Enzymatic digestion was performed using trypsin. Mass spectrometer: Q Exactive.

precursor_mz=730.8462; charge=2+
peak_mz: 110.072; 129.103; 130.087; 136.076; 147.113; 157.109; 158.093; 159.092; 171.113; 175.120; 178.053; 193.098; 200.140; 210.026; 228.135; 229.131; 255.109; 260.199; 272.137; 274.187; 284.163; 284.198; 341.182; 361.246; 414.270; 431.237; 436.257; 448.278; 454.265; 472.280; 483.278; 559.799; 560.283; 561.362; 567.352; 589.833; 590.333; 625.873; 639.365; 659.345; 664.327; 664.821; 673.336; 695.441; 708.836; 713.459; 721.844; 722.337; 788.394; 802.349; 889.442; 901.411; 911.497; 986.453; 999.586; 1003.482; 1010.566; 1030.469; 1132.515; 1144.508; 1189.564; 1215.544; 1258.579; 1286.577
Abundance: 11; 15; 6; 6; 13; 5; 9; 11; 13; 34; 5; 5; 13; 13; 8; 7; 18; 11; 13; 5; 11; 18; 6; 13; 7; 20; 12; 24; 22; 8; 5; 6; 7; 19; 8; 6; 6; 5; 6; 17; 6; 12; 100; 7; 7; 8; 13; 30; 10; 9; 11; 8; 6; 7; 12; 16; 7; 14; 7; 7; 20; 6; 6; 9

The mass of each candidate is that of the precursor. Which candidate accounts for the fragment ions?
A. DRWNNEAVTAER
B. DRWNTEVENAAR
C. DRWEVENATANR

B (DRWNTEVENAAR). Matched ions (b and y): 7 for A, 16 for B and 6 for C.

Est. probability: 99%
Assigned peaks: y_1-H2O 157.109; y_1-NH3 158.093; W immonium 159.092; y_1 175.120; y_2-NH3 229.131; b_2-NH3 255.109; b_2 272.137; y_4 431.237; y_5 560.283; y_6 659.345; y_11-H2O²⁺ 664.327; y_11-NH3²⁺ 664.821; y_11²⁺ 673.336; parent-H2O²⁺ 721.844; parent-NH3²⁺ 722.337; y_7 788.394; b_6 802.349; y_8 889.442; b_7 901.411; y_9-NH3 986.453; y_9 1003.482; b_8 1030.469; b_9 1144.508; y_10 1189.564; b_10 1215.544; a_11 1258.579; b_11 1286.577